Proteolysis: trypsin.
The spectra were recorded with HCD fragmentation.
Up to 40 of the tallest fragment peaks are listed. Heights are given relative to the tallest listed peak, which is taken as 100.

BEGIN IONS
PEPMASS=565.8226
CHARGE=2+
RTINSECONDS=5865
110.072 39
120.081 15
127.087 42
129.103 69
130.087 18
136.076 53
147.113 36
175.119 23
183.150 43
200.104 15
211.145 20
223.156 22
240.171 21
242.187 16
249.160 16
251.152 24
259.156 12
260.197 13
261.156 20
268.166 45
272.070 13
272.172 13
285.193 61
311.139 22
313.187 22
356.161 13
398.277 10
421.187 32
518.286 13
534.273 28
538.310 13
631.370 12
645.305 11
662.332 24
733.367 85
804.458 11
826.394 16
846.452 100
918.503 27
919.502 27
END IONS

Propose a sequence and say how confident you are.
(carb)-LKIAQLC(cam)NK, 99%

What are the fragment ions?
147.113  y1+
261.156  y2+
421.187  y3+
534.273  y4+
662.332  y5+
733.367  y6+
846.452  y7+
285.193  b2+
398.277  b3+
130.087  y1-NH3+
645.305  y5-NH3+
268.166  b2-NH3+
129.103  a1+
200.104  int(AQ)
242.187  int(KI)
313.187  int(IAQ)